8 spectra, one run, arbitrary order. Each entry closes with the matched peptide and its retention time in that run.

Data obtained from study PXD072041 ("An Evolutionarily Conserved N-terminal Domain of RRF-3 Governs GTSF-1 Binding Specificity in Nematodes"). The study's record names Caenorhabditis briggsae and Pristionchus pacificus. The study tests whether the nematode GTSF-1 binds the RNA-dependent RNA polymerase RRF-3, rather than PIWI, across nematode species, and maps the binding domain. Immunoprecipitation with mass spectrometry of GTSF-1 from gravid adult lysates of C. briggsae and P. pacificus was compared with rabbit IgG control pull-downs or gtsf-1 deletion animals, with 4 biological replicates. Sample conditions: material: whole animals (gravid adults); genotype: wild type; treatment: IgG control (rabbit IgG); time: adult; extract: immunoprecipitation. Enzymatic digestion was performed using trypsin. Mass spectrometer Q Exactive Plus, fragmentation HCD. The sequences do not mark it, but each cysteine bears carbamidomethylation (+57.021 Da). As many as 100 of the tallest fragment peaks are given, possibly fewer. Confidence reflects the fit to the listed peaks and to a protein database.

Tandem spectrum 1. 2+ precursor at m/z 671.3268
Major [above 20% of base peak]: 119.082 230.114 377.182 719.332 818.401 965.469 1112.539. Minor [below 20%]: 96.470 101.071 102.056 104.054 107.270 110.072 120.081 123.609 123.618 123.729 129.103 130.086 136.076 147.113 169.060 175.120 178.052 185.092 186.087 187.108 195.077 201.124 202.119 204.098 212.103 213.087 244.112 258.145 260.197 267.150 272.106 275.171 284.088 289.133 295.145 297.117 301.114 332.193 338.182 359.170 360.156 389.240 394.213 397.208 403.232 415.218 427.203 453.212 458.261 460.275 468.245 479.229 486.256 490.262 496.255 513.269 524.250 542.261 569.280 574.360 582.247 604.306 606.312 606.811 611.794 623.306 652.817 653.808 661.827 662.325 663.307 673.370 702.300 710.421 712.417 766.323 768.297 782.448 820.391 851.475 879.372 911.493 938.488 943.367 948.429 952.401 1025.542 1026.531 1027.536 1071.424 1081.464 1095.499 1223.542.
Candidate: TQFFVDNSAGQK [0.99]
Fragment ions:
  230.114 b2
  1112.539 y10
  965.469 y9
  818.401 y8
  719.332 y7
  377.182 b3
  147.113 y1
  120.081 immonium F
  604.306 y6
  129.103 y1-H2O
  202.119 a2
  186.087 internal GQ
  212.103 b2-H2O
  267.150 internal FF-CO
  332.193 y3
  662.325 p-H2O 2+
  295.145 internal FF
  101.071 immonium Q
  130.086 y1-NH3
  258.145 y2-NH3
  490.262 y5
  213.087 b2-NH3
  403.232 y4
  524.250 b4
  611.794 y11-H2O 2+
  360.156 b3-NH3
  702.300 y7-NH3
  275.171 y2
  359.170 b3-H2O
  496.255 a4
  394.213 internal FFV
Retention time: 54.7 min

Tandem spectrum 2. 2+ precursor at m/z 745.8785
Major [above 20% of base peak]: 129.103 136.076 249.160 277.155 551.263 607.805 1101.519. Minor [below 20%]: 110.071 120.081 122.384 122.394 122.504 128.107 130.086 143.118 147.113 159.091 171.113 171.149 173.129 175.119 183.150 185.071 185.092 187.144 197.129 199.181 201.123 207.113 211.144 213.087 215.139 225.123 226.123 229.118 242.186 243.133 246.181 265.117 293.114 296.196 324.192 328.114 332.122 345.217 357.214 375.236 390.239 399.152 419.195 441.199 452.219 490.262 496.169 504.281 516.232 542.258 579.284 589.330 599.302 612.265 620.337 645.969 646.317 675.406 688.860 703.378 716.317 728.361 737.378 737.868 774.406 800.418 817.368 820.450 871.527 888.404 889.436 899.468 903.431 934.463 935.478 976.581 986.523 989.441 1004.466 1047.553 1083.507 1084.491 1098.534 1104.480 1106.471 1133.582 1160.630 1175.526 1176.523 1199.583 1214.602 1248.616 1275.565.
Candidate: YILPDDANVDSLR [0.99]
Fragment ions:
  277.155 b2
  1101.519 y10
  551.263 y10 2+
  249.160 a2
  607.805 y11 2+
  136.076 immonium Y
  1214.602 y11
  1004.466 y9
  889.436 y8
  390.239 b3
  774.406 y7
  375.236 y3
  175.119 y1
  490.262 y4
  213.087 internal PD
  703.378 y6
  201.123 internal SL
  328.114 internal PDD
  542.258 y10-H2O 2+
  589.330 y5
  183.150 internal LP-CO
  211.144 internal LP
  185.092 internal PD-CO
  173.129 internal SL-CO
  1083.507 y10-H2O
  1084.491 y10-NH3
  399.152 internal PDDA
  612.265 internal PDDANV
  441.199 internal LPDD
Retention time: 78.8 min

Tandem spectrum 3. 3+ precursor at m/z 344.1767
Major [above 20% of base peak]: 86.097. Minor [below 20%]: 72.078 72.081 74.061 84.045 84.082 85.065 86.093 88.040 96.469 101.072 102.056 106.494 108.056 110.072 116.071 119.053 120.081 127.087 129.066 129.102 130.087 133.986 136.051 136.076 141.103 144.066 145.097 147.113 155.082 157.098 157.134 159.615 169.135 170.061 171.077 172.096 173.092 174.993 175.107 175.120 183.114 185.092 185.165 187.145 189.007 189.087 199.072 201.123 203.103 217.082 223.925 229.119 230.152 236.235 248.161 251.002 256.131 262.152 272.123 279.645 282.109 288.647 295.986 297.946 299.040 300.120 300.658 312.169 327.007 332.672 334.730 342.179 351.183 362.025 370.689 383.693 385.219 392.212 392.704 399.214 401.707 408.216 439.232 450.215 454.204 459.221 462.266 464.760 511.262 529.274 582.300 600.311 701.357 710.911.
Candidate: IDTTAGSHTK [0.99]
Fragment ions:
  86.097 immonium L/I
  600.311 y6
  74.061 y1 2+
  84.082 immonium K-NH3
  129.102 y1-H2O
  529.274 y5
  189.087 internal DT-CO
  110.072 immonium H
  701.357 y7
  201.123 a2
  217.082 internal DT
  130.087 y1-NH3
  147.113 y1
  229.119 b2
  175.107 internal TT-CO
  351.183 y7 2+
  342.179 y7-H2O 2+
  450.215 y9-H2O 2+
  248.161 y2
  173.092 internal TA
  185.092 internal TT-H2O
  203.103 internal TT
  199.072 internal DT-H2O
  145.097 internal TA-CO
  459.221 y9 2+
  88.040 immonium D
  582.300 y6-H2O
  116.071 y2-NH3 2+
  401.707 y8 2+
  129.066 internal AG
  300.658 y6 2+
  385.219 y3
  392.704 y8-H2O 2+
  101.072 internal AG-CO
  511.262 y5-H2O
  230.152 y2-H2O
  155.082 internal TA-H2O
Retention time: 13.0 min

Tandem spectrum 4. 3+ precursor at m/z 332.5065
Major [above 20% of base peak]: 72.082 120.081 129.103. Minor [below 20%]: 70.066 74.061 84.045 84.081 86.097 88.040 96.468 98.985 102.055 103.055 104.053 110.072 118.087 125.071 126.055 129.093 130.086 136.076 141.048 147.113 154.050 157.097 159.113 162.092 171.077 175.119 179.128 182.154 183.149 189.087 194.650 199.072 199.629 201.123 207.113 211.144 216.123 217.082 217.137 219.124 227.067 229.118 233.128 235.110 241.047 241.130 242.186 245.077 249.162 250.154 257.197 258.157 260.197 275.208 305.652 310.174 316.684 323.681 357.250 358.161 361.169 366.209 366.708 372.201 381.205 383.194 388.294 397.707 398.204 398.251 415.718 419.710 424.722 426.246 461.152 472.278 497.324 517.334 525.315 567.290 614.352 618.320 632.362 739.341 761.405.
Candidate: FSEDEIKK [0.99]
Fragment ions:
  120.081 immonium F
  129.103 y1-H2O
  424.722 y7 2+
  189.087 internal SE-CO
  86.097 immonium L/I
  147.113 y1
  632.362 y5
  84.081 immonium K-NH3
  217.082 internal SE
  372.201 y6-H2O 2+
  130.086 y1-NH3
  275.208 y2
  88.040 immonium D
  207.113 a2
  102.055 immonium E
  194.650 y3 2+
  245.077 internal ED
  316.684 y5 2+
  388.294 y3
  242.186 internal IK
  84.045 immonium E-H2O
  415.718 y7-H2O 2+
  381.205 y6 2+
  761.405 y6
  461.152 internal SEDE
  227.067 internal ED-H2O
  517.334 y4
  235.110 b2
  358.161 internal DEI
  74.061 y1 2+
  199.072 internal SE-H2O
  614.352 y5-H2O
  257.197 y2-H2O
Apparently also in the isolation window: TRPAVDPIK, charge 3, m/z 332.87; its peaks: b2 258.157, y2 260.197, y3 357.250, b4 426.246, y4 472.278, b5 525.315
Retention time: 30.8 min

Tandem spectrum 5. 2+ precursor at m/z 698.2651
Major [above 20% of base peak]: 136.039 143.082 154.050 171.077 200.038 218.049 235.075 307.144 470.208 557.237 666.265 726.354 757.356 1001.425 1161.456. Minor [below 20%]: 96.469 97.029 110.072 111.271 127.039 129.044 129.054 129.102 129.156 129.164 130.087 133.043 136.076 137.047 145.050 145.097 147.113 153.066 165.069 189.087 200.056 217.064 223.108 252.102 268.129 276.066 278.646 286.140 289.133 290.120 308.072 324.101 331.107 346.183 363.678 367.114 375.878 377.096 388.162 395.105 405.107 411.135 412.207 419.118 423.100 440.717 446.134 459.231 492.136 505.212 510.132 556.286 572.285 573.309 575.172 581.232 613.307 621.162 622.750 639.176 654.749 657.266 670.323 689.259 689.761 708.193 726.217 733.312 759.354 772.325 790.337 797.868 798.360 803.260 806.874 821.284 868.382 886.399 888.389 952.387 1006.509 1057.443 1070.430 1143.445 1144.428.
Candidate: SM(+15.99)CDESLSYCK [0.99]
Fragment ions:
  1161.456 y9
  235.075 b2
  557.237 y4
  307.144 y2
  666.265 p-CH4SO 2+
  1001.425 y8
  757.356 y6
  470.208 y3
  171.077 b2-CH4SO
  886.399 y7
  133.043 immonium C(cam)
  147.113 y1
  654.749 y10 2+
  670.323 y5
  395.105 b3
  510.132 b4
  581.232 y9 2+
  129.102 y1-H2O
  130.087 y1-NH3
  405.107 internal CDE
  331.107 b3-CH4SO
  1144.428 y9-NH3
  1143.445 y9-H2O
  276.066 internal CD
  136.076 immonium Y
  868.382 y7-H2O
  639.176 b5
  217.064 b2-H2O
  621.162 b5-H2O
  622.750 y10-CH4SO 2+
  289.133 y2-H2O
  689.761 p-H2O 2+ M+1
  492.136 internal CDES
  324.101 internal YC
  308.072 internal M(+15.99)C
  708.193 b6-H2O
  446.134 b4-CH4SO
  367.114 a3
  821.284 b7-H2O
  689.259 p-H2O 2+
  411.135 internal SYC
  423.100 internal M(+15.99)CD
  377.096 b3-H2O
  290.120 y2-NH3
Retention time: 37.1 min

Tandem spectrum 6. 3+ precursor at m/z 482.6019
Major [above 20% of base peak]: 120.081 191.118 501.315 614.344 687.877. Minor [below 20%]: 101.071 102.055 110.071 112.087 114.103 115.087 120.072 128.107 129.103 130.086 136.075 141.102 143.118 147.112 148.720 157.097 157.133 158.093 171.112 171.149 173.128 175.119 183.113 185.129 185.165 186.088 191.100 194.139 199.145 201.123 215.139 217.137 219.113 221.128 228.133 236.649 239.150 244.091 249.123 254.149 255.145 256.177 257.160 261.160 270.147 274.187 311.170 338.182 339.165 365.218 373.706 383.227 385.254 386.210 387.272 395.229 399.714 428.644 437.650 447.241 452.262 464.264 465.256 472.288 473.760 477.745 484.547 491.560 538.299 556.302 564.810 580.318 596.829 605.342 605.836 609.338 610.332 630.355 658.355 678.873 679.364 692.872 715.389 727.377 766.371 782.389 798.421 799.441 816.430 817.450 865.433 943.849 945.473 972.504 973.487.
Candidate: AFVRPSGTENIVR [0.99]
Fragment ions:
  614.344 y11 2+
  120.081 immonium F
  191.118 a2
  687.877 y12 2+
  501.315 y4
  175.119 y1
  219.113 b2
  605.342 y11-H2O 2+
  564.810 y10 2+
  605.836 y11-NH3 2+
  274.187 y2
  102.055 immonium E
  630.355 y5
  387.272 y3
  715.389 b7
  972.504 y9
  256.177 y2-H2O
  798.421 b8-H2O
  816.430 b8
  678.873 y12-H2O 2+
  556.302 y10-NH3 2+
  679.364 y12-NH3 2+
  257.160 y2-NH3
  158.093 y1-NH3
  945.473 b9
  228.133 internal NI
  112.087 immonium R-NH3
  244.091 internal EN
  194.139 y3 2+
  399.714 b8-H2O 2+
Retention time: 50.2 min

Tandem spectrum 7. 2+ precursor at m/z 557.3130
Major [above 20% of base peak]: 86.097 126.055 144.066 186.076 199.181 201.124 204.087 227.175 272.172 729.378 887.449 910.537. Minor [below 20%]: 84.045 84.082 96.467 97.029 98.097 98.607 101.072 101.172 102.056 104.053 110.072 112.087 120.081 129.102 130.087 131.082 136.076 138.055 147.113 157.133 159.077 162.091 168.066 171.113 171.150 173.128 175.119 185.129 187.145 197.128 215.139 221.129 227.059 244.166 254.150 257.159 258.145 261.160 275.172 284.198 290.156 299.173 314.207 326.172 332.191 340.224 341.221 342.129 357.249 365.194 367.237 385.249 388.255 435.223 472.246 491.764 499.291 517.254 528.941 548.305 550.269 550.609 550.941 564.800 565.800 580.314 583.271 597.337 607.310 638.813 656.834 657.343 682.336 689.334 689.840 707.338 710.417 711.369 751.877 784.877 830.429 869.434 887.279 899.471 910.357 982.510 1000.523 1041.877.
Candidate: LLGTPEDLQK [0.99]
Fragment ions:
  86.097 immonium L/I
  199.181 a2
  887.449 y8
  729.378 y6
  227.175 b2
  129.102 y1-H2O
  84.045 immonium E-H2O
  147.113 y1
  365.194 y6 2+
  435.223 y8-H2O 2+
  548.305 p-H2O 2+
  84.082 immonium K-NH3
  869.434 y8-H2O
  1000.523 y9
  830.429 y7
  284.198 b3
  491.764 y9-H2O 2+
  102.056 immonium E
  388.255 y3
  367.237 b4-H2O
  101.072 immonium Q
  583.271 internal PEDLQ
  130.087 y1-NH3
  385.249 b4
  258.145 y2-NH3
  357.249 a4
  982.510 y9-H2O
  275.172 y2
  711.369 y6-H2O
  257.159 y2-H2O
  342.129 internal PED
Retention time: 56.3 min

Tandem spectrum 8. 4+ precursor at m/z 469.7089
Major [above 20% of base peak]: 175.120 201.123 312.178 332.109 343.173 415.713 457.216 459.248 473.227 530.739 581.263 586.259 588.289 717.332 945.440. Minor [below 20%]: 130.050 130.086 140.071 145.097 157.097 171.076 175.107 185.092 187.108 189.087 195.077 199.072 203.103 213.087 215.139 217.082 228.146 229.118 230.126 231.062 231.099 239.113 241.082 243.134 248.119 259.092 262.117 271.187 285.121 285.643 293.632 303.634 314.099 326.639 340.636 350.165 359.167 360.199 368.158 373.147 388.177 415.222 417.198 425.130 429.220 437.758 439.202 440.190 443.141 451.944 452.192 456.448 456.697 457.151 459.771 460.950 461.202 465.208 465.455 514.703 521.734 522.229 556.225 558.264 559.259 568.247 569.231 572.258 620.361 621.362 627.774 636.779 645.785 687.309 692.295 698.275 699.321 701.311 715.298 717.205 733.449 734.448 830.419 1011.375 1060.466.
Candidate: RADNEETDDIEEFHR [0.99]
Fragment ions:
  457.216 b4
  717.332 y5
  586.259 b5
  343.173 b3
  588.289 y4
  581.263 y9 2+
  459.248 y3
  175.120 y1
  530.739 y8 2+
  332.109 internal TDD
  312.178 y2
  473.227 y7 2+
  945.440 y7
  415.713 y6 2+
  201.123 internal DI-CO
  558.264 a5
  217.082 internal TD
  228.146 b2
  830.419 y6
  715.298 b6
  203.103 internal ET-CO
  636.779 y10-H2O 2+
  350.165 y5-H2O 2+
  569.231 b5-NH3
  1060.466 y8
  698.275 b6-NH3
  189.087 internal TD-CO
  230.126 y3 2+
  699.321 y5-H2O
  568.247 b5-H2O
  359.167 y5 2+
  440.190 b4-NH3
  285.121 b5-NH3 2+
  213.087 internal ET-H2O
  259.092 internal EE
  231.062 internal DD
  572.258 y9-H2O 2+
  521.734 y8-H2O 2+
  285.643 y4-H2O 2+
  314.099 internal TDD-H2O
  465.208 p-H2O 4+
  241.082 internal EE-H2O
  215.139 internal IE-CO
  429.220 a4
  229.118 internal DI
  465.455 p-NH3 4+
  645.785 y10 2+
  514.703 b9-H2O 2+
  701.311 y11-H2O 2+
  293.632 b5 2+
  231.099 internal ET
  243.134 internal IE
  687.309 a6
  439.202 b4-H2O
  199.072 internal TD-H2O
  522.229 y8-NH3 2+
Retention time: 44.8 min